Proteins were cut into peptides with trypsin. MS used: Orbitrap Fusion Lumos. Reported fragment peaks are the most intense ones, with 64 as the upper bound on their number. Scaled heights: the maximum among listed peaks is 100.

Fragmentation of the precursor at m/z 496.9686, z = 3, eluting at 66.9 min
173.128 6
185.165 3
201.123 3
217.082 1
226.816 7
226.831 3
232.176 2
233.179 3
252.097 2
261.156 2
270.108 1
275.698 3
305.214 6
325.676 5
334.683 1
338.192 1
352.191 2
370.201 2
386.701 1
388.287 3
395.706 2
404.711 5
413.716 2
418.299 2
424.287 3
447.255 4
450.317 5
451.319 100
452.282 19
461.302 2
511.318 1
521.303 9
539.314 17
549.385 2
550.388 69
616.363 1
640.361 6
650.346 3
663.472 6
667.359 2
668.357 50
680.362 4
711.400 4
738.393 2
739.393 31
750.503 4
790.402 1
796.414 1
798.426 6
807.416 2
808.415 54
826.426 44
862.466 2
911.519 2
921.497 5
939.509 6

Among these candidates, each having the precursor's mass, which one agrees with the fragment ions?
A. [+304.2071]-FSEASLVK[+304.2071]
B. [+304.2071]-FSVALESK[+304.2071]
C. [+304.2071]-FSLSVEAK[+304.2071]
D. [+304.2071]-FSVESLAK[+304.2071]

A, [+304.2071]-FSEASLVK[+304.2071]. Per candidate, the matched b and y ions number 11 for A, 3 for B, 3 for C and 3 for D.

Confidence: 99%
Fragment assignments: 451.319 y1, 550.388 y2, 275.698 y2++, 663.472 y3, 750.503 y4, 452.282 b1, 539.314 b2, 668.357 b3, 739.393 b4, 826.426 b5, 939.509 b6, 521.303 b2-H2O, 650.346 b3-H2O, 808.415 b5-H2O, 921.497 b6-H2O, 424.287 a1, 511.318 a2, 640.361 a3, 711.400 a4, 798.426 a5, 911.519 a6, 173.128 internal SL-CO, 201.123 internal SL, 217.082 internal SE, 305.214 whole tag